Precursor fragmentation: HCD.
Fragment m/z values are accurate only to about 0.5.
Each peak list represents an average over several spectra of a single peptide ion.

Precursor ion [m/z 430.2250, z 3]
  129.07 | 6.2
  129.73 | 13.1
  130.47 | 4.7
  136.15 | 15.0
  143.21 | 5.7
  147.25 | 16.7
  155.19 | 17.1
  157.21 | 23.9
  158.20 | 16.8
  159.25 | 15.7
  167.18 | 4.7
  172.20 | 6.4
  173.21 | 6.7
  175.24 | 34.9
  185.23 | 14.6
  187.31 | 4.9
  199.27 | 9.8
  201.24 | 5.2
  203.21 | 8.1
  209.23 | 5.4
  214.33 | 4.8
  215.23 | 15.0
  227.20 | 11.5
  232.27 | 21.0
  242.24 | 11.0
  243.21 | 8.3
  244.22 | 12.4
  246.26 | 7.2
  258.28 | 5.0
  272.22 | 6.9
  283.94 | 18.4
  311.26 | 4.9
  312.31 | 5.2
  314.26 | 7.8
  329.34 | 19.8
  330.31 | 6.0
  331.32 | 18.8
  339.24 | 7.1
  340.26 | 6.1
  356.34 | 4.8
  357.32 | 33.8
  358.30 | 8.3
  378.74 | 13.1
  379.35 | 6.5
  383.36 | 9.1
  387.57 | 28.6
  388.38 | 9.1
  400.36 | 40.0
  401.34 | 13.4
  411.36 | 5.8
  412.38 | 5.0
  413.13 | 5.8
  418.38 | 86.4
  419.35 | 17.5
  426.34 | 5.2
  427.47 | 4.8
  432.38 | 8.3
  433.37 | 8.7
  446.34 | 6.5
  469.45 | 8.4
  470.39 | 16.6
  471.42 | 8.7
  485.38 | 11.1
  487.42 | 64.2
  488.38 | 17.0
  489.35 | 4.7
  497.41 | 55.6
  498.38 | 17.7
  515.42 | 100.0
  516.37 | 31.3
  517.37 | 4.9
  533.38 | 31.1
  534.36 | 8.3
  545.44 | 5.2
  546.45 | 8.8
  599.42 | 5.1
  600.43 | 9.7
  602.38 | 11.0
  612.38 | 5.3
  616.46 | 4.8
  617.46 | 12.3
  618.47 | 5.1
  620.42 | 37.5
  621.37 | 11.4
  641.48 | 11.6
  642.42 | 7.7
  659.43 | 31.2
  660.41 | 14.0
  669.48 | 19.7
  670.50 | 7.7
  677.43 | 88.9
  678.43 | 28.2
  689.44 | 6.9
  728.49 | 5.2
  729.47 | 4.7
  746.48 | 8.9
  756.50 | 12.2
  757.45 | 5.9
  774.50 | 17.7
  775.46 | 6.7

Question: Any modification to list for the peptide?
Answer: None to report.

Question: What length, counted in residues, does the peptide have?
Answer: 13 residues.

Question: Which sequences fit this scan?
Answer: RSLASPGSDSVGR
Posterior probability: 0.99

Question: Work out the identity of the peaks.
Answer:
y1-H2O 157.21
y1 175.24
b2-NH3 227.20
y2 232.27
b2 244.22
y3-NH3 314.26
a3 329.34
y3 331.32
b3 357.32
b3 isotope 358.30
b8^2+ or y8-H2O^2+ 378.74
y4-H2O or a4 400.36
b4-NH3 411.36
y4 418.38
y4 isotope 419.35
a5 487.42
b5-H2O 497.41
b5 515.42
b5 isotope 516.37
y5 533.38
y5 isotope 534.36
b6 612.38
y6 620.42
y6 isotope 621.37
b7 669.48
b7 isotope 670.50
y7 677.43
y7 isotope 678.43
b8 756.50
y8 774.50
y8 isotope 775.46

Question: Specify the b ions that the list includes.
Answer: b2, b3, b5, b6, b7 and b8.

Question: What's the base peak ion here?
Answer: Peak at m/z 515.42, assigned b5: the first 5 residues (RSLAS), charge 1+.

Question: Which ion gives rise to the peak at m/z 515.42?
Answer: The signal at m/z 515.42 is annotated b5: the first 5 residues (RSLAS), charge 1+.

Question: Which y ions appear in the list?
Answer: y1, y2, y3, y4, y5, y6, y7 and y8.